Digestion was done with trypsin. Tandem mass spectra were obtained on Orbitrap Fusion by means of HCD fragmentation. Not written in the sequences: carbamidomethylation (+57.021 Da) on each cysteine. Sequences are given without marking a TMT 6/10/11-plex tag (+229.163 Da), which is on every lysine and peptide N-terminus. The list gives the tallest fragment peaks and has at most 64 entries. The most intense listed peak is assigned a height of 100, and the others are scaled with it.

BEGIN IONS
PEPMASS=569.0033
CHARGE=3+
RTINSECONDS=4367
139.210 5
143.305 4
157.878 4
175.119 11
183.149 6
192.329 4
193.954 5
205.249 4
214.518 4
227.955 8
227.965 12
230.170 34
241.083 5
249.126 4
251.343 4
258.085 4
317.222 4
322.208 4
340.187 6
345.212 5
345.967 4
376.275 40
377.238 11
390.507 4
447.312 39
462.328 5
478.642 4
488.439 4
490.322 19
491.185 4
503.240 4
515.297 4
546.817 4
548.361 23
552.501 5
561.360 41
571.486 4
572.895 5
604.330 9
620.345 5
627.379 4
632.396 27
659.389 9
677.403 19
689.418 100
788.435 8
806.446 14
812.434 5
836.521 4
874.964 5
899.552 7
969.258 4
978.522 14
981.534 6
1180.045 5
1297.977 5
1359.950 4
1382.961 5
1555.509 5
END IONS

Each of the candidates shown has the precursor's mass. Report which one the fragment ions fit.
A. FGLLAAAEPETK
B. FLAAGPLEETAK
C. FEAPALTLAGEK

B.

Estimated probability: 99%
Annotated peaks: cleaved tag (230.17), internal PLE (340.19), y1 (376.28), b1 (377.24), y2 (447.31), a2 (462.33), b2 (490.32), y3 (548.36), b3 (561.36), b4 (632.40), y4-H2O (659.39), y4 (677.40), b5 (689.42), y5-H2O (788.44), y5 (806.45), b7 (899.55)